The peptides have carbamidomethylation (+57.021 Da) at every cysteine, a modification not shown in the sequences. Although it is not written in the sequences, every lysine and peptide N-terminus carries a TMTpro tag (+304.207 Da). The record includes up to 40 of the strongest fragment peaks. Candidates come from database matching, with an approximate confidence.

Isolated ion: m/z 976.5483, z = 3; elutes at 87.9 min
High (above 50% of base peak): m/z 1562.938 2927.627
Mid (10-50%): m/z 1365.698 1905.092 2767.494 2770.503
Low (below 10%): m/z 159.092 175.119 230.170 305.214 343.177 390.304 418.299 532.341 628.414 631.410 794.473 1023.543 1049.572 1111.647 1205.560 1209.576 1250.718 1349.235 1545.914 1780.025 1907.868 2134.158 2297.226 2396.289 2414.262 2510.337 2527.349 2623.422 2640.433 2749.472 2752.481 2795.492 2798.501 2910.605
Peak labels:
175.119 y1+ +R
628.414 y5+
1111.647 y10+
1562.938 y14+
1905.092 y17+ +LND
2134.158 y19+ +ND
2297.226 y20+ +Y
2396.289 y21+ +V
2510.337 y22+ +N
418.299 b1+ +I
532.341 b2+ +N
631.410 b3+ +V
794.473 b4+ +Y
1023.543 b6+ +ND
1365.698 b9+ +LND
2414.262 b19+
2527.349 b20+ +L
2640.433 b21+ +L
1250.718 y11-NH3+
1545.914 y14-NH3+
2623.422 b21-NH3+
390.304 a1+
2927.627 precursor+
305.214 cleaved tag
Possible sequences:
1) INVYNDLNDPVVRPLGSENLLLR - almost certain, 99%
Elemental formula: C124[13C]7H216N34[15N]2O39
Matched intensity: 73%
Backbone bonds with an ion: 12 of 22
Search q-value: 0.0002
Precursor neutral mass: 2926.623 Da
Stretches of unproven order: N5-D6, L7-D9, P10-R13, P14-E18

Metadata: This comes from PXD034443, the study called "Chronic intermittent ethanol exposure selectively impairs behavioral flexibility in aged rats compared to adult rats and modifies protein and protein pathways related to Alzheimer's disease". The sample comes from Rattus norvegicus. Sample details: material: hippocampus; time: aged (70 weeks old at start); tmt mix: ethanol gavage and water gavage rats; fraction: 6. Proteolysis: trypsin. MS/MS acquired on Q Exactive HF.